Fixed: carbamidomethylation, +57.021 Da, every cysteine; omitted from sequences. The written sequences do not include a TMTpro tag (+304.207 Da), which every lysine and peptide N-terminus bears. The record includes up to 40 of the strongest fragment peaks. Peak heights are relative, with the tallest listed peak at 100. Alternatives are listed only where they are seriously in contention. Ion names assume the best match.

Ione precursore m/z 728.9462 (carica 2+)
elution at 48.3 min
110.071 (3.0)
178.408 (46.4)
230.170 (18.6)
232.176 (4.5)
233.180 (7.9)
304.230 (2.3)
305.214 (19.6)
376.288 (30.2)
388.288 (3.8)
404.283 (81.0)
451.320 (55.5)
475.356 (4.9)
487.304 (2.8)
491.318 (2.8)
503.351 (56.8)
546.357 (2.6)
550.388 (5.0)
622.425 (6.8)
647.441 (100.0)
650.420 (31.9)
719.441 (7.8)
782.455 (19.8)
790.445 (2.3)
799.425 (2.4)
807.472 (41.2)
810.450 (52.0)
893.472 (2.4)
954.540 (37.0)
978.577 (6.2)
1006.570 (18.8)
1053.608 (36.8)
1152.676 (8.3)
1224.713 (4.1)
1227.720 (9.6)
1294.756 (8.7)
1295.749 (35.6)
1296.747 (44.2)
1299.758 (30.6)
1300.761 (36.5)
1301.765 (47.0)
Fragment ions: 451.32 y1, 550.39 y2, 647.44 y3, 807.47 y4, 954.54 y5, 1053.61 y6, 404.28 b1, 503.35 b2, 650.42 b3, 810.45 b4, 1006.57 b6, 790.45 y4-NH3, 376.29 a1, 475.36 a2, 622.43 a3, 782.46 a4, 978.58 a6, 305.21 whole tag
What it could be:
#1 VVFCPVK (99%)
Modified residues: only the fixed ones | Elemental formula: C56[13C]14H115N11[15N]4O15S | Theoretical neutral mass: 1455.8769 Da | Backbone bonds with an ion: 6 of 6 | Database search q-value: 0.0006 | Protein: SUMO-activating enzyme subunit 1 (SAE1, Q9UBE0) | Order not fixed by the main ion series: none

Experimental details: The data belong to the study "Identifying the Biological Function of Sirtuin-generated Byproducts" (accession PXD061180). The sample was taken from Homo sapiens. Sample details: strain: HCT116; material: cell lysate; extract: soluble fraction after 48-58 °C heat gradient; multiplexed treatments: water control, O-acetyl-ADP-ribose, ADP-ribose, nicotinamide, NAD, AMP (1 mM each). Digestion was done with trypsin. The peptide ions were fragmented by HCD; the mass spectrometer was Orbitrap Fusion Lumos.